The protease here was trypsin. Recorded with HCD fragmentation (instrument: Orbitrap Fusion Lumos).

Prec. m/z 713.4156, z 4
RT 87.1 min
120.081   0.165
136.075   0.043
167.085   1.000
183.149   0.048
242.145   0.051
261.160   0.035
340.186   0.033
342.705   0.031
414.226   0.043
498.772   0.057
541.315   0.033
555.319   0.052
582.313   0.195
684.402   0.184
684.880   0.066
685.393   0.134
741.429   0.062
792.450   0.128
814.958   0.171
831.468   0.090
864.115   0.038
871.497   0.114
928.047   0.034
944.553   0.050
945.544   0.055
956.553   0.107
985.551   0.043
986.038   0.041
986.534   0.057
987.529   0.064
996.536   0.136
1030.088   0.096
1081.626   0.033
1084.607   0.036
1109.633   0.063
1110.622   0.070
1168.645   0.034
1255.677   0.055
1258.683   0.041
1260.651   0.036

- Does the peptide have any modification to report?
  Nope.

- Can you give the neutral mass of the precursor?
  The expression (m/z − 1.00728) × 4 evaluates to 2849.633 Da.

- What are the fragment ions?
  {"b5": 582.313, "y6": 684.402, "y14^2": 814.958, "immonium F": 120.081, "b9": 996.536, "b12^2": 685.393, "b7": 792.450, "y15^2": 871.497, "y17^2": 956.553, "y18^2": 1030.088, "y7": 831.468, "y12^2": 684.880, "b10": 1109.633, "y13^2": 741.429, "b9^2": 498.772, "y11": 1255.677, "b10^2": 555.319, "y8": 944.553, "b3": 414.226, "internal LF": 261.160, "y16^2": 928.047, "y10": 1168.645, "y9^2": 541.315, "b6^2": 340.186, "y9": 1081.626, "y6^2": 342.705}

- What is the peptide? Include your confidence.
  RAWPAPLFGLLFLLSSHLFPLEAVR (confidence 90%)

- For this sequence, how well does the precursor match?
  The calculated m/z equals 713.4100; accordingly, the error equals +7.9 ppm.

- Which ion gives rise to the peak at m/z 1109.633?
  That peak, m/z 1109.633, is b10: the first 10 residues (RAWPAPLFGL), charge 1+.

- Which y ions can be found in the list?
  y6, y7, y8, y9, y10, y11, y12, y13, y14, y15, y16, y17 and y18.

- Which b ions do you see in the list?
  b3, b5, b6, b7, b9, b10 and b12.